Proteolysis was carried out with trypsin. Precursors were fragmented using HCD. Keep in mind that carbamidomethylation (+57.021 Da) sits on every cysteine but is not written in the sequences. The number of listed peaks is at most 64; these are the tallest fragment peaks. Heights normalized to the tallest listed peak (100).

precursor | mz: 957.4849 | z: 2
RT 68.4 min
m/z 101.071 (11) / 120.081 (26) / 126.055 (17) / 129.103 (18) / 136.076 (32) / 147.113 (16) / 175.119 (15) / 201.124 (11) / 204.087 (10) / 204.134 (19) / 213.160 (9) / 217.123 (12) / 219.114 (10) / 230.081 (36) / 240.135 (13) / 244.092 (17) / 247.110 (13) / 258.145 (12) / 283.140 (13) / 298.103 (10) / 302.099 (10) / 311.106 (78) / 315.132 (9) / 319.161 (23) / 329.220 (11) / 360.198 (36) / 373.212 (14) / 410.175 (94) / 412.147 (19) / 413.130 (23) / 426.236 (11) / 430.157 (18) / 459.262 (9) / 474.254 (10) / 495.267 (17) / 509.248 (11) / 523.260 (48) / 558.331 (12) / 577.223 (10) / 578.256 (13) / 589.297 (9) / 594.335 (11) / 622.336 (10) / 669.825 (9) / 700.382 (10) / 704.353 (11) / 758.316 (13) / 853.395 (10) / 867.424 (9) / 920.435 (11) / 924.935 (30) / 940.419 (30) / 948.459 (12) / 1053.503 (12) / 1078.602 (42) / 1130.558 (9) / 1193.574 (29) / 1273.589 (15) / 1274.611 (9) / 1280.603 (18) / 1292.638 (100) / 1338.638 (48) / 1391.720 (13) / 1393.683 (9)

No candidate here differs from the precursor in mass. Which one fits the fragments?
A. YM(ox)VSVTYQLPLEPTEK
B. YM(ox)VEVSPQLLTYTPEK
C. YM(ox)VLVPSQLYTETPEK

Result: C, YM(ox)VLVPSQLYTETPEK.

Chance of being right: 99%
Peak assignments:
- Q immonium, 101.071
- y1-18, 129.103
- Y immonium, 136.076
- y1, 147.113
- b2-64, 247.110
- y2-18, 258.145
- b2, 311.106
- internal M(ox)VL, 360.198
- y3, 373.212
- b3, 410.175
- internal PSQL, 426.236
- b4-64, 459.262
- y4, 474.254
- a4, 495.267
- b4, 523.260
- b5-64, 558.331
- y10-18^2, 589.297
- a5, 594.335
- b5, 622.336
- y6, 704.353
- y7, 867.424
- parent-18^2, 948.459
- b10-17, 1193.574
- y11-18, 1274.611
- y11, 1292.638
- y12, 1391.720